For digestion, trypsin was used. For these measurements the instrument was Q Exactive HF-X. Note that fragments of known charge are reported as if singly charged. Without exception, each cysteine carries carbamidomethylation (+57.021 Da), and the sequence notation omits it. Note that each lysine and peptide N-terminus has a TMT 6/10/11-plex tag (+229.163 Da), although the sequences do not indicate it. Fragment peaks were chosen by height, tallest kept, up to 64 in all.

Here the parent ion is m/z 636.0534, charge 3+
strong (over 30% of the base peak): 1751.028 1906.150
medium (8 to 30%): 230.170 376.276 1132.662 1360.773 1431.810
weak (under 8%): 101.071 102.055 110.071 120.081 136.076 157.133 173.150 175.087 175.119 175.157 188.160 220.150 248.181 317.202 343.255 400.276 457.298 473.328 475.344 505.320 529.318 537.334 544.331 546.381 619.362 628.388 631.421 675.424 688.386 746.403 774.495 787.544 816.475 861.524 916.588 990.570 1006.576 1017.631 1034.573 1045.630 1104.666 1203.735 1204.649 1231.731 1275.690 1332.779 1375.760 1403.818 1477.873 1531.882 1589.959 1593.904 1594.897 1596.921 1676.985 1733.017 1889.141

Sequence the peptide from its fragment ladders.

The precursor, m/z 636.0534 with charge state 3+, has neutral mass 1905.138 Da.

y series | from C-terminus | start H2O + H+ (19.018):
y1 376.276: +357.258 = K(+229.16)
y2 475.344: +99.068 = V
y3 546.381: +71.037 = A
y4 675.424: +129.043 = E
y5 774.495: +99.071 = V
y6 861.524: +87.029 = S
y7 990.570: +129.046 = E
y(n) 1589.959: +599.389 = a gap that this step does not resolve
Between the last y ion and the whole peptide (MH+): 316.19 = S with the terminal +229.16

With a proton (1.007) as the starting point, the b ladder from the N-terminus reads:
b1 317.202: +316.195 = S with the terminal +229.16
b3 787.544: +470.342 = possibly K(+229.16) + L/I
b4 916.588: +129.044 = E
b5 1045.630: +129.042 = E
b6 1132.662: +87.032 = S
b7 1231.731: +99.069 = V
b8 1360.773: +129.042 = E
b9 1431.810: +71.037 = A
From the final b ion to the whole peptide (MH+ minus water): 456.33 = possibly K(+229.16) + V

Sequence with mass gaps: S[470.342]EESVEAVK.

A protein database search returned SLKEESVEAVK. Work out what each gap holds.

Gap 470.342 -> LK(+229.16) (470.342)
The peptide's calculated mass is 1905.139 Da.

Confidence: confident, 99%
Matched peaks: 102.055 = imm. E | 230.170 = whole tag | 317.202 = b1+ | 376.276 = y1+ | 475.344 = y2+ | 546.381 = y3+ | 675.424 = y4+ | 774.495 = y5+ | 787.544 = b3+ | 861.524 = y6+ | 916.588 = b4+ | 990.570 = y7+ | 1017.631 = a5+ | 1045.630 = b5+ | 1104.666 = a6+ | 1132.662 = b6+ | 1203.735 = a7+ | 1231.731 = b7+ | 1332.779 = a8+ | 1360.773 = b8+ | 1403.818 = a9+ | 1431.810 = b9+ | 1589.959 = y10+ | 1906.150 = precursor+